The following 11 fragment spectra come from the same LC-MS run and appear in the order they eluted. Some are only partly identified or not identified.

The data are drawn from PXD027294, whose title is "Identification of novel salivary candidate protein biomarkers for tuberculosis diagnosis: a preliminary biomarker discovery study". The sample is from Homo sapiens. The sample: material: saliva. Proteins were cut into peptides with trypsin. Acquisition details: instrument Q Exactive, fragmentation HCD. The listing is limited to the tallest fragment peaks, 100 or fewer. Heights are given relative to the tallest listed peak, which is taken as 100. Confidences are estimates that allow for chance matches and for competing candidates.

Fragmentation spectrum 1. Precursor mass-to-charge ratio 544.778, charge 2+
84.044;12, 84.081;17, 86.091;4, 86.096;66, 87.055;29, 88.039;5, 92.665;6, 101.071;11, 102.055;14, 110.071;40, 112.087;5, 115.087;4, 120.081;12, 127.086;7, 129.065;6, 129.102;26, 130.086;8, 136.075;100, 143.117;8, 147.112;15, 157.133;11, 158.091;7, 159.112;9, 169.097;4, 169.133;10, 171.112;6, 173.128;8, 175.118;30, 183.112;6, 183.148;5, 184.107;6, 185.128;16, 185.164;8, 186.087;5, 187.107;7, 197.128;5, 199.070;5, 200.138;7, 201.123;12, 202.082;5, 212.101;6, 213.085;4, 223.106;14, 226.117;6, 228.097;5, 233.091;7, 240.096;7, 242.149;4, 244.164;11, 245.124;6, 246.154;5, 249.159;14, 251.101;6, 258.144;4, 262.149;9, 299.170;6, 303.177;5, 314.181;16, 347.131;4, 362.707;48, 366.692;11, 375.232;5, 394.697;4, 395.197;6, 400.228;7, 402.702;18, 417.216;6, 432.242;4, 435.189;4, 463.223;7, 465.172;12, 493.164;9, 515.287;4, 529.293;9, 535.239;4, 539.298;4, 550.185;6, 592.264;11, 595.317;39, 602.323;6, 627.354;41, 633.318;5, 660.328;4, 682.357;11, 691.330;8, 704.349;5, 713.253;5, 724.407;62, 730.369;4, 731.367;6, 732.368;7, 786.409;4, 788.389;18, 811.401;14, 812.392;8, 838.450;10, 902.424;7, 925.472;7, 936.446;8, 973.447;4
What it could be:
#1 YSNPPLNGAR	very high, 99%
Peaks accounted for: 86.096 is L/I immonium, 87.055 is N immonium, 112.087 is R-NH3 immonium, 136.075 is Y immonium, 158.091 is y1-NH3, 175.118 is y1, 223.106 is a2, 233.091 is b2-H2O, 246.154 is y2, 251.101 is b2, 303.177 is y3, 314.181 is y6(2+), 347.131 is b3-H2O, 362.707 is y7(2+), 417.216 is y4, 627.354 is y6, 724.407 is y7, 838.450 is y8, 925.472 is y9

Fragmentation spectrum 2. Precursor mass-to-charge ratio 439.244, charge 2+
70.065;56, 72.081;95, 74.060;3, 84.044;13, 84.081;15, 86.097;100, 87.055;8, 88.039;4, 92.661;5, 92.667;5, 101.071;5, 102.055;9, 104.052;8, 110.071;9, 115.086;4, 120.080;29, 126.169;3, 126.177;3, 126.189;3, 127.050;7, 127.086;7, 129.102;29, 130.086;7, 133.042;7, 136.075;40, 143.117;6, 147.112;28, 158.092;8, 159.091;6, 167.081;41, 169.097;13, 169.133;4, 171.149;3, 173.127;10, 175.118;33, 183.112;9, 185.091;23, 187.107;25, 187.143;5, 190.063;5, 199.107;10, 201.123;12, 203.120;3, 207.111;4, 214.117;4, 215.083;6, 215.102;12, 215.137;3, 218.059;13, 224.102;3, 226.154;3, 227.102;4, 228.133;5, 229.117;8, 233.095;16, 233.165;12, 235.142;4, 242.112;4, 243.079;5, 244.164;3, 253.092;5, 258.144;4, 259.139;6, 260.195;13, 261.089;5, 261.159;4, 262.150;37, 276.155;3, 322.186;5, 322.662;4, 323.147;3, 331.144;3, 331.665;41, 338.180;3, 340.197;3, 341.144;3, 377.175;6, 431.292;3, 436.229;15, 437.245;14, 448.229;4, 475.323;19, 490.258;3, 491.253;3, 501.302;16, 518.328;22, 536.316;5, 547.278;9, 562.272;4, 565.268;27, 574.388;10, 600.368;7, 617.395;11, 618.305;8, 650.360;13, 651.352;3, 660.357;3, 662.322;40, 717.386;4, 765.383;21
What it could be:
#1 EMVSK(+43.01)LK	moderate, 75%
Peaks accounted for: 72.081 is V immonium, 84.044 is E-H2O immonium, 84.081 is K-NH3 immonium, 86.097 is L/I immonium, 102.055 is a1, 104.052 is M immonium, 129.102 is y1-H2O, 130.086 is y1-NH3, 147.112 is y1, 233.095 is a2, 243.079 is b2-H2O, 260.195 is y2, 261.089 is b2, 431.292 is y3, 501.302 is y4-NH3, 518.328 is y4, 600.368 is y5-NH3, 617.395 is y5

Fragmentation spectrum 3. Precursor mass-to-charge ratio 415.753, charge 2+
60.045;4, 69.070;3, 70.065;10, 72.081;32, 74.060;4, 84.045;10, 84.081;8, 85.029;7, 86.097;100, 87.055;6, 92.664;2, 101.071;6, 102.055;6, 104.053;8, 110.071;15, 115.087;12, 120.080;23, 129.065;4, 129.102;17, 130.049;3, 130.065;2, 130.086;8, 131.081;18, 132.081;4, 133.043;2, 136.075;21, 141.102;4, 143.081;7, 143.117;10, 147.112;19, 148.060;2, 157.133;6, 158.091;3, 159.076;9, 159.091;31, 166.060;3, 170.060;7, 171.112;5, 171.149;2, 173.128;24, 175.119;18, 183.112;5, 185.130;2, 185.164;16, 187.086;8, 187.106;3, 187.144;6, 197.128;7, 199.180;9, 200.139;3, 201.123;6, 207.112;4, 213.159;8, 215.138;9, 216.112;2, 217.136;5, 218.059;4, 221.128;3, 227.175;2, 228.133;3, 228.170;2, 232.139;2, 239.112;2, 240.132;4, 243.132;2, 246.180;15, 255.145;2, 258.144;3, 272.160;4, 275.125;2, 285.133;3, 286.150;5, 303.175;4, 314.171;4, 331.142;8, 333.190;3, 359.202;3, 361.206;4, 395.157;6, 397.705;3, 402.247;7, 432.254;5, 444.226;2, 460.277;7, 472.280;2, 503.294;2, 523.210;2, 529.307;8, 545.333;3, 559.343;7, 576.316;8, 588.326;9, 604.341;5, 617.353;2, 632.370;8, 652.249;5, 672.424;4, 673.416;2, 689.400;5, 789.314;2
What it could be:
#1 SALVVDVK	high, 90%
Peaks accounted for: 60.045 is a1, 72.081 is V immonium, 84.081 is K-NH3 immonium, 86.097 is L/I immonium, 129.102 is y1-H2O, 130.086 is y1-NH3, 131.081 is a2, 147.112 is y1, 159.076 is b2, 228.170 is y2-H2O, 246.180 is y2, 272.160 is b3, 314.171 is int. VVD, 361.206 is y3, 460.277 is y4, 559.343 is y5, 672.424 is y6

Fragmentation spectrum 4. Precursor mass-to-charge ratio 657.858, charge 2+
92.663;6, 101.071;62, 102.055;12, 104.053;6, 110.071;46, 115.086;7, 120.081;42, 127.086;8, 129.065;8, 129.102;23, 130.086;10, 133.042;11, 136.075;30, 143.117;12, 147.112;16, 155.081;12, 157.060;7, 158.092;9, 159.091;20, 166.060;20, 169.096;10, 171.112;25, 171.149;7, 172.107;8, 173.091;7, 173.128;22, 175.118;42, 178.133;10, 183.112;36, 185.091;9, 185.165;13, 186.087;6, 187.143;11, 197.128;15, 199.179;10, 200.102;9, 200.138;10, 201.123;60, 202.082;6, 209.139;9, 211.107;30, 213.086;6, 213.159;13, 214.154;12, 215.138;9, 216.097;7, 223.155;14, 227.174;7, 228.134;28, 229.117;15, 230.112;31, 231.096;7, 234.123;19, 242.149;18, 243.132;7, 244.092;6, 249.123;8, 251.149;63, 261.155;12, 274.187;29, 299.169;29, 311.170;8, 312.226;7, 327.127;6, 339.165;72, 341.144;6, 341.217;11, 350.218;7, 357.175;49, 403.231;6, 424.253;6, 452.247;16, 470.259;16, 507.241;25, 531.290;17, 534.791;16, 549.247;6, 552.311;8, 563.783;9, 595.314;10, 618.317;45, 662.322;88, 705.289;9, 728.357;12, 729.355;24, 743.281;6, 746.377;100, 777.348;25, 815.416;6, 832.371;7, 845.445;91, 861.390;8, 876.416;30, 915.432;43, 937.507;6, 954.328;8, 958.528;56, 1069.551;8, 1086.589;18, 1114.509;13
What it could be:
#1 Q(+0.98)VQLVQSGAEVR	very high, 98%
Peaks accounted for: 101.071 is Q immonium, 102.055 is a1, 158.092 is y1-NH3, 175.118 is y1, 201.123 is a2, 211.107 is b2-H2O, 216.097 is int. SGA, 229.117 is b2, 274.187 is y2, 339.165 is b3-H2O, 341.217 is int. VQL, 357.175 is b3, 403.231 is y3, 452.247 is b4-H2O, 470.259 is b4, 531.290 is y5, 534.791 is y10-H2O(2+), 618.317 is y6, 729.355 is y7-NH3, 746.377 is y7, 845.445 is y8, 958.528 is y9, 1069.551 is y10-NH3, 1086.589 is y10

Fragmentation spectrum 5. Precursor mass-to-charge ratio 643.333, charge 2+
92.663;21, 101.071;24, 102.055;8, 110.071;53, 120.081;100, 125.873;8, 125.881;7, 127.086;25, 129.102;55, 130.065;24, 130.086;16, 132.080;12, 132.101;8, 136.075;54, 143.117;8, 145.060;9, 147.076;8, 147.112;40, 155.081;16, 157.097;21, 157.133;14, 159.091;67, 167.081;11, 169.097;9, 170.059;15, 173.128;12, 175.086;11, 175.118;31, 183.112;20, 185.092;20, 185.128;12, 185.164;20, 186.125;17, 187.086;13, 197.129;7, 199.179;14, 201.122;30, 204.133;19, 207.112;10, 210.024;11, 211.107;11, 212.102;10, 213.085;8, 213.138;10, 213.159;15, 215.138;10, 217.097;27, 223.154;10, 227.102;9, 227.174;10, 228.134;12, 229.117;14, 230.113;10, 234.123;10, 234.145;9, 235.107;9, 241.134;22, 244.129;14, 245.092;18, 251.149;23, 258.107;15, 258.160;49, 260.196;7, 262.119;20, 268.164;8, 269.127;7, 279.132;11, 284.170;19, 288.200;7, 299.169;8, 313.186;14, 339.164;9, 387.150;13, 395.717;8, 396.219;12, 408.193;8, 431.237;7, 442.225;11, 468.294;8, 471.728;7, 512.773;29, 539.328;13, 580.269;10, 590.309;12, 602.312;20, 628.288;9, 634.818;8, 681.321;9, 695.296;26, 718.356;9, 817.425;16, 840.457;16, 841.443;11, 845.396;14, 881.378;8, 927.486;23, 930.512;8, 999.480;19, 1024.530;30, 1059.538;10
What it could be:
#1 FNPSSDVAALHK	very high, 99%
Peaks accounted for: 110.071 is H immonium, 120.081 is F immonium, 129.102 is y1-H2O, 130.086 is y1-NH3, 147.112 is y1, 234.123 is a2, 245.092 is b2-NH3, 262.119 is b2, 284.170 is y2, 387.150 is int. PSSD, 468.294 is y4, 512.773 is y10(2+), 539.328 is y5, 634.818 is parent-NH3(2+), 840.457 is y8, 927.486 is y9, 1024.530 is y10

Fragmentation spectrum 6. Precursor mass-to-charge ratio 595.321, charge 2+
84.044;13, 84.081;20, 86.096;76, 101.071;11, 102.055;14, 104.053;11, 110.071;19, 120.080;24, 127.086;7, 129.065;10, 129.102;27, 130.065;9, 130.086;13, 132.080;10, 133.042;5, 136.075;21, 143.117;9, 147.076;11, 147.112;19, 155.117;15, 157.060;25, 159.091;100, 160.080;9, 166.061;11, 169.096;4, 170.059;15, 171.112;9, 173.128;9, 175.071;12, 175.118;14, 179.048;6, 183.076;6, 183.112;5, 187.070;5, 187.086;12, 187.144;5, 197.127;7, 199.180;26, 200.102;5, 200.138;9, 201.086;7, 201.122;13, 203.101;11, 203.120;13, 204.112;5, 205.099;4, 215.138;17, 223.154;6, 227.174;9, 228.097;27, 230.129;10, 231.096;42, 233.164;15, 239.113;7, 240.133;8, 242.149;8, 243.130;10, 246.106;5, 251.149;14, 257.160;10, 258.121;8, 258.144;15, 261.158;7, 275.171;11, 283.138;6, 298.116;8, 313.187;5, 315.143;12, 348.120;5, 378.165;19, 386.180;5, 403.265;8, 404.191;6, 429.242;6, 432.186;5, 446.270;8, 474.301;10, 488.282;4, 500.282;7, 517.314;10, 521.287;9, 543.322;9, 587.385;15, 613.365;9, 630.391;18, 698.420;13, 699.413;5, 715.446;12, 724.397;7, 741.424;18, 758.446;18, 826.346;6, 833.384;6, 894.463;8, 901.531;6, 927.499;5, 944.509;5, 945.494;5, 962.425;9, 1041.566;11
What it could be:
#1 SSAWQLAK(+43.01)QK	high, 90%
Peaks accounted for: 84.044 is Q-NH3 immonium, 84.081 is K-NH3 immonium, 86.096 is L/I immonium, 101.071 is Q immonium, 129.102 is y1-H2O, 130.086 is y1-NH3, 147.076 is a2, 147.112 is y1, 157.060 is b2-H2O, 159.091 is W immonium, 175.071 is b2, 228.097 is b3-H2O, 246.106 is b3, 257.160 is y2-H2O, 258.144 is y2-NH3, 275.171 is y2, 313.187 is int. QLA, 386.180 is int. AWQ, 404.191 is a4, 429.242 is y3-NH3, 432.186 is b4, 446.270 is y3, 500.282 is y4-NH3, 613.365 is y5-NH3, 630.391 is y5, 741.424 is y6-NH3, 758.446 is y6, 927.499 is y7-NH3

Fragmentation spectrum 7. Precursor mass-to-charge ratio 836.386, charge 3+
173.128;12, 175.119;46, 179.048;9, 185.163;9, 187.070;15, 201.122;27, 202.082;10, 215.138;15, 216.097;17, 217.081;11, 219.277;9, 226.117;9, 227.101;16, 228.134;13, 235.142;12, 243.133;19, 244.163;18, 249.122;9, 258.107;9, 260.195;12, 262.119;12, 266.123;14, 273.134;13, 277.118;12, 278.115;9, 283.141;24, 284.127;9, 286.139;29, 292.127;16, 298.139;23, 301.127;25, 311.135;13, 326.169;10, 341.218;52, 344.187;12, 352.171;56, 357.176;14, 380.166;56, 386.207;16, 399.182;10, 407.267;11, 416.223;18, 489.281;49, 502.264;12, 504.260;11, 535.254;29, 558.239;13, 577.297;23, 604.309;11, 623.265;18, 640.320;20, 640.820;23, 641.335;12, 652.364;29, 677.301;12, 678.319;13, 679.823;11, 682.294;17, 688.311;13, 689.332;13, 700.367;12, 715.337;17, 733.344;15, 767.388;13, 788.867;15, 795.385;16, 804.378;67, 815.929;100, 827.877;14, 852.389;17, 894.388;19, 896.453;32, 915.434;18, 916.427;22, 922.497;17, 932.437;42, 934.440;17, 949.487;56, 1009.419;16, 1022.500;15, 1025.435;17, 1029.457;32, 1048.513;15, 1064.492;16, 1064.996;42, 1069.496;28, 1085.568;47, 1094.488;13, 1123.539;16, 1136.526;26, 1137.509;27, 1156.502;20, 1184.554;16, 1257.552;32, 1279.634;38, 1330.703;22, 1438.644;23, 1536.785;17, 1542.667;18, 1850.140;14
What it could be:
#1 AGGGHPEAFESSTPLHQAEDSQVR	high, 90%
Peaks accounted for: 175.119 is y1, 286.139 is int. STP, 298.139 is int. PEA, 352.171 is a5, 380.166 is b5, 489.281 is y4, 535.254 is y9(2+), 604.309 is y5, 640.320 is y11(2+), 640.820 is y11(2+) M+1, 677.301 is b8, 715.337 is y6-H2O, 733.344 is y6, 804.378 is y7, 852.389 is b17(2+), 932.437 is y8, 1064.492 is y19(2+), 1069.496 is y9, 1279.634 is y11, 1438.644 is b15

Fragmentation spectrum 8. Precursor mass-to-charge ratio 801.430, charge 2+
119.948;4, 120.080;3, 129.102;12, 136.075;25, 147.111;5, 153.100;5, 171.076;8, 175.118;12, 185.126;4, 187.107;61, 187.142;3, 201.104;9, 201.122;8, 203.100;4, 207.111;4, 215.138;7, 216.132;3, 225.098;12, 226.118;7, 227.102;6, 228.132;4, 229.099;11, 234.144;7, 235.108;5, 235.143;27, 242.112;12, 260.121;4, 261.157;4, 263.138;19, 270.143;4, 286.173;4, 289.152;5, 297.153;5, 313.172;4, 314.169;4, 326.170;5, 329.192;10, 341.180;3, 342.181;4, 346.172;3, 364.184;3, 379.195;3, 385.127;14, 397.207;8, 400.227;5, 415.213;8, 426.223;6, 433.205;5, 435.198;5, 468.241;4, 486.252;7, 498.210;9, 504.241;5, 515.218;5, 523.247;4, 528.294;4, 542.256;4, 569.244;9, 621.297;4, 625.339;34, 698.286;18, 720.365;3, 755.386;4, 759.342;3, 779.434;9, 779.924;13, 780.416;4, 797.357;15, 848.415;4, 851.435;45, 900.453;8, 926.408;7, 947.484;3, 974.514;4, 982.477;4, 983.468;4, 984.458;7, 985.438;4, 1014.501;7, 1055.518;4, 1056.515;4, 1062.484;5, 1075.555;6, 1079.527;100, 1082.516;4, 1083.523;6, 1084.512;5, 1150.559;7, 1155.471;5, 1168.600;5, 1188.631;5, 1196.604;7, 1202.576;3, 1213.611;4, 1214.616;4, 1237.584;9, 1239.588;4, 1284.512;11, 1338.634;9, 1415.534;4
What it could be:
#1 GKPMLGAVQVSVC(+57.02)QK	moderate, 75%
Peaks accounted for: 129.102 is y1-H2O, 147.111 is y1, 435.198 is y3, 621.297 is y5, 720.365 is y6, 848.415 is y7, 947.484 is y8, 1075.555 is y10, 1188.631 is y11

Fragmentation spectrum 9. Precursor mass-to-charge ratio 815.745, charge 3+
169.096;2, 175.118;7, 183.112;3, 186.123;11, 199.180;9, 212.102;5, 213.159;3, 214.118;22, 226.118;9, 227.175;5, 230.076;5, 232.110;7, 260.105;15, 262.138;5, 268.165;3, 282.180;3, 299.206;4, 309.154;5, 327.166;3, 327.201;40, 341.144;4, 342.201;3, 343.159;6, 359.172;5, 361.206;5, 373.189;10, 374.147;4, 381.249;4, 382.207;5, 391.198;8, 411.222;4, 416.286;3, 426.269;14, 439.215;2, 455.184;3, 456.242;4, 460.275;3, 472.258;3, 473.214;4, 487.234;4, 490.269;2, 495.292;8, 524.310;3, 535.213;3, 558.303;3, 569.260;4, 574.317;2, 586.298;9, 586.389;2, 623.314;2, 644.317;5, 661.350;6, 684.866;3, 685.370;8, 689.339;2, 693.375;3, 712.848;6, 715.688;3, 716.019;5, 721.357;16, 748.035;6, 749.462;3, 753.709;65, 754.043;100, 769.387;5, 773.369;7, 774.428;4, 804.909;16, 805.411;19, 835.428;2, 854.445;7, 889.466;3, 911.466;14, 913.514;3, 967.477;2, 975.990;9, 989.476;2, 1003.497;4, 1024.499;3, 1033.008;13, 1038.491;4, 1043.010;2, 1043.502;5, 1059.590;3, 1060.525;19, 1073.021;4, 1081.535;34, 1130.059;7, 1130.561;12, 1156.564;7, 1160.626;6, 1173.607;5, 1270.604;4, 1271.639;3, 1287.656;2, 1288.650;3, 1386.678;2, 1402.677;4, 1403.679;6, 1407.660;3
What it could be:
#1 VSPPNENVAIHNPFRPWWER	very high, 99%
Peaks accounted for: 169.096 is b2-H2O, 175.118 is y1, 309.154 is int. PPN, 341.144 is int. PNE, 343.159 is int. ENV, 359.172 is int. NPF, 455.184 is int. PNEN, 473.214 is y3-NH3, 644.317 is y9(2+), 712.848 is y10(2+), 721.357 is y17(3+), 753.709 is y18(3+), 754.043 is y18(3+) M+1, 769.387 is y11(2+), 773.369 is y5, 804.909 is y12(2+), 805.411 is y12(2+) M+1, 854.445 is y13(2+), 911.466 is y14(2+), 967.477 is y15-NH3(2+), 975.990 is y15(2+), 1024.499 is y16-NH3(2+), 1033.008 is y16(2+), 1073.021 is y17-NH3(2+), 1081.535 is y17(2+), 1130.059 is y18(2+), 1130.561 is y18(2+) M+1, 1156.564 is y8-NH3, 1270.604 is y9-NH3, 1407.660 is y10-NH3

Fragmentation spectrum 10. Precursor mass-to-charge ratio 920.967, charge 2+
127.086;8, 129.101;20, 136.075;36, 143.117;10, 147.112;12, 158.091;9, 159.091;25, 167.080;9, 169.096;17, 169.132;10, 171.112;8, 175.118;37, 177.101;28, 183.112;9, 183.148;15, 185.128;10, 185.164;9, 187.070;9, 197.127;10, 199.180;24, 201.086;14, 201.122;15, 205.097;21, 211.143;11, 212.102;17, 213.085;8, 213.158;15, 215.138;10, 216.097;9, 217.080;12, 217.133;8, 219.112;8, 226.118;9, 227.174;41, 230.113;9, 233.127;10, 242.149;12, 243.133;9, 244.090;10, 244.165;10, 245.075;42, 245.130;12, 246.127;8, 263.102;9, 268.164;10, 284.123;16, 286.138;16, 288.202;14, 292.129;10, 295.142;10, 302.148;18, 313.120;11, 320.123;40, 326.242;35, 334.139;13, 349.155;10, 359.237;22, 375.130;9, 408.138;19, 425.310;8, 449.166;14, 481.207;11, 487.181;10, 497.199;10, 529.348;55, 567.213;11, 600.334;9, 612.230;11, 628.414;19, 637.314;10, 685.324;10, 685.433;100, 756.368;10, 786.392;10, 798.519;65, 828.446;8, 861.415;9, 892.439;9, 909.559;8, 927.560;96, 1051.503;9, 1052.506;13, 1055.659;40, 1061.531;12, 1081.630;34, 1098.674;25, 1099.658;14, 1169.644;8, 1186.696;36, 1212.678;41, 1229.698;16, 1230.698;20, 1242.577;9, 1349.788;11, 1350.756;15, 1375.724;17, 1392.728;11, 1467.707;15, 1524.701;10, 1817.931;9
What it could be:
#1 GFDEYMK(+43.01)ELGVGIALR	high, 90%
Peaks accounted for: 136.075 is Y immonium, 143.117 is int. LG-CO, 158.091 is y1-NH3, 171.112 is int. LG, 175.118 is y1, 177.101 is a2, 185.128 is int. IA, 205.097 is b2, 215.138 is int. EL-CO, 217.080 is int. DE-CO, 242.149 is int. GIA, 243.133 is int. EL, 245.075 is int. DE, 263.102 is int. FD, 288.202 is y2, 292.129 is a3, 320.123 is b3, 359.237 is y3, 408.138 is int. DEY, 449.166 is b4, 529.348 is y5, 612.230 is b5, 628.414 is y6, 685.433 is y7, 798.519 is y8, 909.559 is y9-H2O, 927.560 is y9, 1081.630 is y10-NH3, 1098.674 is y10, 1212.678 is y11-NH3, 1229.698 is y11, 1230.698 is y11 M+1, 1375.724 is y12-NH3

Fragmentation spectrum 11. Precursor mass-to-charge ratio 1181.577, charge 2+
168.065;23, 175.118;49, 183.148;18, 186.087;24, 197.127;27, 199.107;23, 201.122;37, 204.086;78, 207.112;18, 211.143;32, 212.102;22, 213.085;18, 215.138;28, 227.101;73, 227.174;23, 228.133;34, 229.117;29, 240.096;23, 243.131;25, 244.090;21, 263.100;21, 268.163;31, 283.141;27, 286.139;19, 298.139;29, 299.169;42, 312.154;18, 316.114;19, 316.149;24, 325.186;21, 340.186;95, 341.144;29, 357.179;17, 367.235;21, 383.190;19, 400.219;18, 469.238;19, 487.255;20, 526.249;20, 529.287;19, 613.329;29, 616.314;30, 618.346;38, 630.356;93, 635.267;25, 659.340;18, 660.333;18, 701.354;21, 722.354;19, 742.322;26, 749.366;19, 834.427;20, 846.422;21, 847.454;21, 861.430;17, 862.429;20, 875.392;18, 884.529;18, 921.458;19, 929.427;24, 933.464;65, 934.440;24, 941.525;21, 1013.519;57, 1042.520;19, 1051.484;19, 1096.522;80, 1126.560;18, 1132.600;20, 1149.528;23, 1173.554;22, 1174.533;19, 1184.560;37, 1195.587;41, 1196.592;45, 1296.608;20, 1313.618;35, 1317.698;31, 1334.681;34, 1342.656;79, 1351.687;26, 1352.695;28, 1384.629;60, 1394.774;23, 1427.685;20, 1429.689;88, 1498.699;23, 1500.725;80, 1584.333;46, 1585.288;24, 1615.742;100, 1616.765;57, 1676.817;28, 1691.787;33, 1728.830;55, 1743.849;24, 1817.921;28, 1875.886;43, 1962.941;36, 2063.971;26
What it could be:
#1 NALTSFLDASFVYSSEPSLASR	very high, 99%
Peaks accounted for: 175.118 is y1, 186.087 is b2, 299.169 is b3, 383.190 is b4-NH3, 400.219 is b4, 469.238 is b5-H2O, 487.255 is b5, 613.329 is y6-NH3, 616.314 is b6-H2O, 630.356 is y6, 834.427 is a8, 846.422 is y8, 862.429 is b8, 933.464 is b9, 1096.522 is y10, 1195.587 is y11, 1196.592 is y11 M+1, 1342.656 is y12, 1429.689 is b13, 1498.699 is b14-H2O, 1500.725 is y14, 1615.742 is y15, 1728.830 is y16, 1875.886 is y17, 1962.941 is y18, 2063.971 is y19